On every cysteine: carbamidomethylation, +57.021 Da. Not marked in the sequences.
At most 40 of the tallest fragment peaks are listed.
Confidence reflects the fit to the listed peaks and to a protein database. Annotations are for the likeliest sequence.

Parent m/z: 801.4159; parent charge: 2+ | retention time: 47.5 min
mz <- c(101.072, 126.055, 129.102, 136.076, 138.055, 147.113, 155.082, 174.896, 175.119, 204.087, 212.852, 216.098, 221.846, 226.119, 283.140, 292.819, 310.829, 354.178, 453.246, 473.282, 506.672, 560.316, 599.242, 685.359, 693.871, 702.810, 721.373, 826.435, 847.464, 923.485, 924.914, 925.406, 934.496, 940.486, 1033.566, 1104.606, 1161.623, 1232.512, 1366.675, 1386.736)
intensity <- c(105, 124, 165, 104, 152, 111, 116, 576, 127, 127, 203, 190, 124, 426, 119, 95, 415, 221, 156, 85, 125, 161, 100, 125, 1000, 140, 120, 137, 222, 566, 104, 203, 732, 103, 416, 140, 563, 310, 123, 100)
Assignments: immonium Q at 101.072, y1 at 175.119, b2 at 216.098, internal PQ at 226.119, internal PQG at 283.140, internal PQGA at 354.178, internal PQGAV at 453.246, y4 at 473.282, y5 at 560.316, y14-NH3(2+) at 685.359, y14(2+) at 693.871, y8 at 847.464, y9 at 934.496, y10 at 1033.566, y11 at 1104.606, y12 at 1161.623, y14 at 1386.736
Interpretation: TNPQGAVSSTVSGLQR
Confidence: 99%
Modified residues: none
Elemental formula: C65H112N22O25
Monoisotopic mass: 1600.8169 Da
Error: +0.2 ppm
Intensity explained: 53%
Bonds covered: 9 of 15
Protein: Rho guanine nucleotide exchange factor 6 (ARHGEF6, Q15052)
Protein positions: 133-148
Measured neutral mass: 1600.817 Da

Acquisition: The sample was obtained from Homo sapiens. Recorded for this sample: material: bladder tissue; method: LC-MS/MS, Q Exactive HF. For these spectra the fragmentation method was HCD.